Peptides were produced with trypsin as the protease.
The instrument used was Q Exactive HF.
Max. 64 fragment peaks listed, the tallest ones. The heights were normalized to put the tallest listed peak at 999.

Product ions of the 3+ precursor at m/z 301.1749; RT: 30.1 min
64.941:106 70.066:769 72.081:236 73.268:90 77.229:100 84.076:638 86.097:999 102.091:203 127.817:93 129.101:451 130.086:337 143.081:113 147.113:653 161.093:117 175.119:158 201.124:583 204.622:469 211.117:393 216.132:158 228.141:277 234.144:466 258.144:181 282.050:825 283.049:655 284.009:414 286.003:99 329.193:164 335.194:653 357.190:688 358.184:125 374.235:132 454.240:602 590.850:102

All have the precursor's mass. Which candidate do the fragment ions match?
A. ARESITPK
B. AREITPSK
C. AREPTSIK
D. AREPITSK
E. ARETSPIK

D, AREPITSK.

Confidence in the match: very strong
Marked peaks: 70.066 [imm. P] | 86.097 [imm. L/I] | 129.101 [y1-H2O] | 130.086 [y1-NH3] | 147.113 [y1] | 211.117 [b2-NH3] | 216.132 [y2-H2O] | 228.141 [b2] | 234.144 [y2] | 329.193 [a3] | 335.194 [y3] | 357.190 [b3] | 454.240 [b4]